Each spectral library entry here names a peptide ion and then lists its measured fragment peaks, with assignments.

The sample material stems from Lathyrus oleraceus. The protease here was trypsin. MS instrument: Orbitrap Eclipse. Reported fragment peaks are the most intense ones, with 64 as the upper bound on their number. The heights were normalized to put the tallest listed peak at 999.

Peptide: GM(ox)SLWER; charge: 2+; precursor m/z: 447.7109
84.044 120 (imm(E-H2O))
84.081 239
86.096 999 (imm(L/I))
102.055 86 (imm(E))
113.071 72
120.081 311
124.039 547
129.102 341
130.086 130
136.076 245
141.066 145 (b2-CH4SO)
147.113 161
155.118 46
157.097 55
159.092 134 (imm(W))
168.077 42
173.129 44
175.119 320 (y1)
185.092 50
185.165 514
188.038 77
201.124 58
205.064 122 (b2)
213.160 91
216.134 51
228.098 52 (b3-CH4SO)
231.113 86
234.145 213
244.166 80
246.127 67
260.197 67
274.086 60 (b3-H2O)
287.135 40 (y2-NH3)
292.096 44 (b3)
304.162 87 (y2)
336.120 300
347.230 131
398.194 46
406.707 94
415.712 131 (precursor-CH4SO^2)
421.209 76
424.268 57
428.250 70
438.734 101
462.257 44
467.231 48
473.214 65 (y3-NH3)
490.241 328 (y3)
519.277 130
536.236 42
584.289 39
592.310 49
603.325 193 (y4)
609.317 44
610.319 59
613.333 75
664.332 38
672.344 77 (y5-H2O)
682.340 575
690.355 725 (y5)
700.354 66
739.381 41
781.406 118
797.420 62
Reliability: 99%

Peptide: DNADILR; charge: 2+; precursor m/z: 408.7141
72.081 108
84.044 79
84.081 159
86.096 452 (imm(L/I))
87.055 41 (imm(N))
88.039 318 (a1)
102.055 38
110.071 43
116.071 38
120.081 120
129.102 185
130.086 69
136.076 58
141.066 34
143.045 105
147.113 77
156.113 39
158.092 107 (y1-NH3)
167.045 56
170.056 51
175.119 619 (y1)
185.056 355
195.040 194
199.181 55
201.124 80 (DI-CO internal)
202.082 104 (a2)
212.067 166 (b2-H2O)
213.051 160 (b2-NH3)
221.056 43
229.119 34 (DI internal)
230.078 333 (b2)
237.124 82
238.083 192
256.093 342
266.077 35
271.177 167 (y2-NH3)
284.088 87 (b3-NH3)
288.204 513 (y2)
300.156 53 (ADI internal)
309.120 44
327.131 98
334.175 70
353.158 48
367.723 34
384.261 38 (y3-NH3)
399.116 108 (b4-NH3)
400.195 52
401.288 999 (y3)
466.242 73
484.252 51
498.304 40 (y4-H2O)
499.287 42 (y4-NH3)
505.298 42
513.279 45
516.315 596 (y4)
552.321 47
562.811 43
587.352 668 (y5)
597.333 38
614.327 43
642.322 101
684.367 118 (y6-NH3)
694.352 70
712.363 33
Reliability: 99%

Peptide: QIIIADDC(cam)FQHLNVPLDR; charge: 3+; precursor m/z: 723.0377
110.071 81 (imm(H))
120.081 75 (imm(F))
129.066 112
169.134 60 (VP-CO internal)
175.119 354 (y1)
196.144 405
197.128 313 (VP internal)
199.181 186 (II-CO internal)
200.139 67
214.155 749 (a2)
224.140 294 (b2-H2O)
227.175 76 (II internal)
242.150 288 (b2)
310.213 63 (VPL internal)
312.156 72
337.224 214 (b3-H2O)
338.209 141 (b3-NH3)
355.235 132 (b3)
404.226 46
450.308 69 (b4-H2O)
451.294 62 (b4-NH3)
459.209 51
482.273 139 (y8^2)
483.258 89 (y4-NH3)
500.284 999 (y4)
599.352 197 (y5)
662.312 57 (b11-H2O^2)
699.852 192 (y11^2)
701.433 47
713.395 514 (y6)
717.035 214 (precursor-H2O^3)
717.369 377 (precursor-NH3^3)
757.366 248 (y12^2)
773.470 47
814.879 324 (y13^2)
818.404 118
826.479 533 (y7)
841.887 100 (y14-NH3^2)
850.397 833 (y14^2)
874.315 80
887.496 120
888.498 190
898.431 66 (y15-NH3^2)
906.939 458 (y15^2)
907.441 563 (y15^2 iso1)
911.430 52 (b8-H2O)
954.971 61 (y16-NH3^2)
963.514 755
963.983 524
986.561 78
987.391 115
987.572 138
1074.564 55 (y9-NH3)
1091.595 201 (y9)
1100.484 84
1101.462 133
1116.608 108
1186.555 91 (b10-H2O)
1200.509 142
1214.539 72
1238.661 85 (y10)
1313.592 88
1399.695 52
1426.676 69
Reliability: 99%

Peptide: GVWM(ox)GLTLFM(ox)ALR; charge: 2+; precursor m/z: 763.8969
120.081 64 (imm(F))
129.102 103 (a2)
130.065 31
136.076 50
159.092 639 (imm(W))
170.060 72
172.956 45
175.119 116 (y1)
177.103 27
181.496 31
187.087 71
205.063 36 (M(ox)G internal)
253.098 336
270.124 53
288.204 34 (y2)
317.094 29
318.149 57 (M(ox)GL internal)
334.122 132 (WM(ox) internal)
343.177 243 (b3)
359.242 84 (y3)
361.156 36
391.144 86 (WM(ox)G internal)
426.215 69 (b4-CH4SO)
442.279 52 (y4-CH4SO)
459.213 28
476.233 59
483.236 44 (b5-CH4SO)
490.213 134 (b4)
504.231 47 (WM(ox)GL internal)
506.277 112 (y4)
547.235 38 (b5)
558.270 29
587.281 27
588.252 45
589.346 143 (y5-CH4SO)
596.320 104 (b6-CH4SO)
615.297 32
621.856 29
632.324 46 (a6)
636.339 36
645.342 81
653.345 354 (y5)
660.314 38 (b6)
668.340 32
677.337 82 (y11-NH3^2)
680.350 47
685.852 108 (y11^2)
699.897 59
702.431 151 (y6-CH4SO)
722.898 30
731.897 122 (precursor-CH4SO^2)
743.361 33 (b7-H2O)
766.427 262 (y6)
803.477 475 (y7-CH4SO)
867.475 697 (y7)
916.563 82 (y8-CH4SO)
973.582 701 (y9-CH4SO)
980.560 150 (y8)
1019.564 36 (y9-H2O)
1037.581 999 (y9)
1056.616 137
1085.506 40
1120.616 320 (y10-CH4SO)
1184.616 223 (y10)
Reliability: 99%